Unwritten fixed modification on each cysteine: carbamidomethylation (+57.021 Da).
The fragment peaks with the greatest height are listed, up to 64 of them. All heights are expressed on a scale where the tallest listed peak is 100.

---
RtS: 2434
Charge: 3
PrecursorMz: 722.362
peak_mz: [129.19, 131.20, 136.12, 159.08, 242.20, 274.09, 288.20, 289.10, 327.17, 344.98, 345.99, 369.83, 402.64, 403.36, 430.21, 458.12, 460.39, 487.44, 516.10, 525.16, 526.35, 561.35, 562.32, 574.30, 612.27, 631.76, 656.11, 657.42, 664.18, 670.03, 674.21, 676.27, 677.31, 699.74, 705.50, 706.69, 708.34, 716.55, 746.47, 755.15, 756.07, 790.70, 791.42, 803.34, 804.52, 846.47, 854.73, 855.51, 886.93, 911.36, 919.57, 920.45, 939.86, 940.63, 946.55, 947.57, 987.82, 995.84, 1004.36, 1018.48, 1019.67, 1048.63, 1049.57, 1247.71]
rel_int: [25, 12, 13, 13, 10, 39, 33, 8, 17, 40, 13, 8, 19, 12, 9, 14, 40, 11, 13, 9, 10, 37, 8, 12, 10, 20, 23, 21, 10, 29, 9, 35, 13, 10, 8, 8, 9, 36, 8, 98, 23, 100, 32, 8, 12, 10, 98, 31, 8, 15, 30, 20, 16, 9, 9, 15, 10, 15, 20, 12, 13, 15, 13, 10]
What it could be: {"SADALKAPTYVEDKDSGELR": 0.99}
Formula: C92H149N25O35; Protein match: Large ribosomal subunit protein bL32 (rpmF, A9W7T2); Organism: Methylorubrum extorquens; Order not fixed by the main ion series: S1-A2, P8-T9, G17-E18, L19-R20
Fragment matches: y2 (288.20); y5 (561.35); y6 (676.27); y7 (804.52); y8 (919.57); y8(2+) (460.39); y9 (1048.63); y10(2+) (574.30); y11(2+) (656.11); y13(2+) (755.15); y14(2+) (790.70); y15(2+) (854.73); y16(2+) (911.36); y17(2+) (946.55); y18(2+) (1004.36); y18(3+) (670.03); b2 (159.08); b3 (274.09); b5 (458.12); b7 (657.42); b10 (1018.48); b15(2+) (803.34); b16(2+) (846.47); b4-H2O (327.17); a2 (131.20); a5 (430.21); p-H2O(3+) (716.55); imm. Y (136.12); y5+i (562.32); y6+i (677.31); y8+i (920.45)

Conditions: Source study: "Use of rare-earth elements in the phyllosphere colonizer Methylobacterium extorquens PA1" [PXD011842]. The sample is from Methylorubrum extorquens PA1. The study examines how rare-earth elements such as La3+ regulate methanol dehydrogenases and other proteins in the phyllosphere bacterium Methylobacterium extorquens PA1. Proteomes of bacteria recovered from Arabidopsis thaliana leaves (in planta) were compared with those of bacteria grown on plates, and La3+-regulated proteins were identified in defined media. The protein sample was treated with trypsin for digestion. Fragment spectra were generated by HCD and measured on Orbitrap Fusion. Fragment m/z values are accurate only to about 0.5.